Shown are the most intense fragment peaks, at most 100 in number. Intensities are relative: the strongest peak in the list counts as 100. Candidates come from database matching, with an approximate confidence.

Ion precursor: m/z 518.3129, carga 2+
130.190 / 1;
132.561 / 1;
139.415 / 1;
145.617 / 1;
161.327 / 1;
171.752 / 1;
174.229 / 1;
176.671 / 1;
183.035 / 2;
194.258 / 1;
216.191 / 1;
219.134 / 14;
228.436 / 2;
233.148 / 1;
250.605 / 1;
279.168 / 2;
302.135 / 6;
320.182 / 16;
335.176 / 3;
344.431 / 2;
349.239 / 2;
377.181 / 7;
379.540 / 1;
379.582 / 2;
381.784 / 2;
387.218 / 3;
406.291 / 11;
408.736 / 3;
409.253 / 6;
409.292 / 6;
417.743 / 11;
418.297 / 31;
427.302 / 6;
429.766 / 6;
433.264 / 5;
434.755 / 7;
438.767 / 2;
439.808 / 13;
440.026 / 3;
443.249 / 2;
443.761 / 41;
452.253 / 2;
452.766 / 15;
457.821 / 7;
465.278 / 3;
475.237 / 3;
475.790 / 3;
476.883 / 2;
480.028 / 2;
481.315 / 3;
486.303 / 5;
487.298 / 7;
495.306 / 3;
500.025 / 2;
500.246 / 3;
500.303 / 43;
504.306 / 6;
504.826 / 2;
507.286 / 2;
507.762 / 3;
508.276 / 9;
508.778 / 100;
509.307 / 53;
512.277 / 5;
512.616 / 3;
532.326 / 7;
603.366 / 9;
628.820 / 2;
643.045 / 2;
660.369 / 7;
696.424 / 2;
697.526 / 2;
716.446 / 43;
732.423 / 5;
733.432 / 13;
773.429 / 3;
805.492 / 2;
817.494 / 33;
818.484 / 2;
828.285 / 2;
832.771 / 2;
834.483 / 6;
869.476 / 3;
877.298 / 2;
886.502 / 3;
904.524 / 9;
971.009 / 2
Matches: {"IRYVALTSL": "confident, 99%"}
Modifications: none; Calculated mass: 1034.6124 Da; Precursor mass error: -1.1 ppm; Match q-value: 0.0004; Precursor neutral mass: 1034.611 Da; Order not fixed by the main ion series: I1-V4
Peak identities: [(219.134, "y2"), (320.182, "y3"), (409.253, "b7 2+"), (443.761, "b8-H2O 2+"), (452.766, "b8 2+"), (504.306, "y5"), (509.307, "precursor-H2O 2+"), (532.326, "b4"), (603.366, "b5"), (716.446, "b6"), (817.494, "b7"), (886.502, "b8-H2O"), (904.524, "b8")]

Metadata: The sample was prepared from Homo sapiens. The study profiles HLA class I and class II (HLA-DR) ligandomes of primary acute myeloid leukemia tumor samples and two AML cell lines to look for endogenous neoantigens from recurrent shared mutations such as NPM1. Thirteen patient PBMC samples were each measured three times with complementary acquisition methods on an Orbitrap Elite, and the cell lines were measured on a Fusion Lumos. Experimental condition: material: peripheral blood mononuclear cells; clinical group: acute myeloid leukemia; extract: HLA-bound peptides (immunoprecipitation). Protease treatment was omitted before the peptides were measured. Fragmented using CID.